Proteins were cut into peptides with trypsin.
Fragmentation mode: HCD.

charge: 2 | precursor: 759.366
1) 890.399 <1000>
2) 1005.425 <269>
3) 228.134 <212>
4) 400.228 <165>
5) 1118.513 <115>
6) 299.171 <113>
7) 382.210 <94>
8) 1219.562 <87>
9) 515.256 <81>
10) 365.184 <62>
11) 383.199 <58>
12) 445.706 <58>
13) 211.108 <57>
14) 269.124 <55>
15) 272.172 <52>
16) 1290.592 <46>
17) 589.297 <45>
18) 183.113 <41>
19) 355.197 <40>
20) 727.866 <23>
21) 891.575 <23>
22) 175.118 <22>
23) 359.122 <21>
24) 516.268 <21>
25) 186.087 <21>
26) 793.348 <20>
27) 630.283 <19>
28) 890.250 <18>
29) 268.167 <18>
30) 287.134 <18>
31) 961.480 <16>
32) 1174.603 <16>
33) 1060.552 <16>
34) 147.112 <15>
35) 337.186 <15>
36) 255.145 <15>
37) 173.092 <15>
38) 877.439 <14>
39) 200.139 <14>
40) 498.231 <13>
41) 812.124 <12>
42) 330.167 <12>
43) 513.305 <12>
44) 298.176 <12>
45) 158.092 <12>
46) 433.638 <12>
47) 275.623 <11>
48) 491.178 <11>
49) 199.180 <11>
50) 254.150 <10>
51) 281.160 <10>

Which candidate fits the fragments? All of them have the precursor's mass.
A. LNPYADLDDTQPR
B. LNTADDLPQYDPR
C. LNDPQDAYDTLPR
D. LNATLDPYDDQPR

D (LNATLDPYDDQPR). b and y ions matched: 6 for A, 7 for B, 4 for C and 14 for D.

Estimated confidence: high, 99%
Peak identities: 175.12 = y1 | 272.17 = y2 | 400.23 = y3 | 515.26 = y4 | 630.28 = y5 | 793.35 = y6 | 890.40 = y7 | 445.71 = y7 2+ | 1005.43 = y8 | 1219.56 = y10 | 1290.59 = y11 | 228.13 = b2 | 299.17 = b3 | 513.31 = b5 | 158.09 = y1-NH3 | 255.15 = y2-NH3 | 498.23 = y4-NH3 | 211.11 = b2-NH3 | 281.16 = b3-H2O | 382.21 = b4-H2O | 200.14 = a2 | 173.09 = int AT | 186.09 = int NA | 269.12 = int NAT-H2O | 287.13 = int NAT | 330.17 = int TLD | 359.12 = int DDQ | 491.18 = int DPYD